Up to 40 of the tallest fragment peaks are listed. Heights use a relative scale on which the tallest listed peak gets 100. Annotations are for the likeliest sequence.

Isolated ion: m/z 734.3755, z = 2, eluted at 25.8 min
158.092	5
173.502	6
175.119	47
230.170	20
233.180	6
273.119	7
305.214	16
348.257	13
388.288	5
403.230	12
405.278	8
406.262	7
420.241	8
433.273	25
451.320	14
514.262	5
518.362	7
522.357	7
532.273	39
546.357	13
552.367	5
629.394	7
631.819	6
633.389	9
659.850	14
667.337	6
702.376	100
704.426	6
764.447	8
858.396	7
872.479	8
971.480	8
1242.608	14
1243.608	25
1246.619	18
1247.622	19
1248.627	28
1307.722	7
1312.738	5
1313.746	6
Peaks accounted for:
175.119	y1
403.230	y3
532.273	y4
433.273	b1
546.357	b2
158.092	y1-NH3
273.119	y2-NH3
514.262	y4-H2O
858.396	y7-CH4SO
971.480	y8-CH4SO
629.394	b3-CH4SO
872.479	b5-CH4SO
405.278	a1
518.362	a2
702.376	precursor-CH4SO++
305.214	intact tag
Best match: [TMTpro]-QLM[Oxidation]QDELDR
ID confidence: secure, 99%
Other contenders: none close
Precursor error: +0.3 ppm
Backbone bonds with an ion: 5 of 8
Protein: Unconventional myosin-Va (Myo5a, Q9QYF3)

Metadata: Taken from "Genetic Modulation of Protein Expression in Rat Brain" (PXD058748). Sample organism: Rattus norvegicus. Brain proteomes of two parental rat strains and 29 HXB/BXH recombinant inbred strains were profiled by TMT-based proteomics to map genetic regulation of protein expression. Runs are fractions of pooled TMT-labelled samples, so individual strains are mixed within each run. Conditions of this sample: material: whole brain. Proteolytic enzyme: trypsin. Instrument and fragmentation method: Orbitrap Fusion, HCD.